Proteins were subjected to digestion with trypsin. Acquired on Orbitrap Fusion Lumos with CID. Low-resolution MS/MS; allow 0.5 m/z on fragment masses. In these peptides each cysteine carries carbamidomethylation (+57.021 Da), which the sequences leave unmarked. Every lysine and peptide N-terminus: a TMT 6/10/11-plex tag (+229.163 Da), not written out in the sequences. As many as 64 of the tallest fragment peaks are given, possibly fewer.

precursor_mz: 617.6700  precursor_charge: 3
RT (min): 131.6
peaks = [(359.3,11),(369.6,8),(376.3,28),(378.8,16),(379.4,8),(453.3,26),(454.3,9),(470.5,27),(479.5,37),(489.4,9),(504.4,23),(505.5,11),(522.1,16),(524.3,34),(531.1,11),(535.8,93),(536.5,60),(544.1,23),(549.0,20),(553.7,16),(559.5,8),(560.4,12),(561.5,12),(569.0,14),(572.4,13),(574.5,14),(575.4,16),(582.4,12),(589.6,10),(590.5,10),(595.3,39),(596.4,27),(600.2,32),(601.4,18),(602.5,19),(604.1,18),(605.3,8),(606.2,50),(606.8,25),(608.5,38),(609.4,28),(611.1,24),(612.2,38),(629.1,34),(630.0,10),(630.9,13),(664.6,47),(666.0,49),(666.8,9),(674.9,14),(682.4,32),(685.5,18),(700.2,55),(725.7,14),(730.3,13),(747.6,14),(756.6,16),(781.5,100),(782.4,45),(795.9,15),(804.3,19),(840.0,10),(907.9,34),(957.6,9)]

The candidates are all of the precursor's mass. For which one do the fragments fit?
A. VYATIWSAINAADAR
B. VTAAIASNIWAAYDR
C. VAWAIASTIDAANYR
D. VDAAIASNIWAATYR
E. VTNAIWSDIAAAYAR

(B)

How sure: very high
Peak identities: 453.3 is y3 | 454.3 is y3 isotope | 479.5 is b8 2+ | 524.3 is y4 | 535.8 is b9 2+ | 572.4 is b4 | 595.3 is y5 | 629.1 is b10 2+ | 664.6 is b11 2+ | 685.5 is b5 | 700.2 is b12 2+ | 756.6 is b6 | 781.5 is y6 | 782.4 is y6 isotope | 957.6 is b8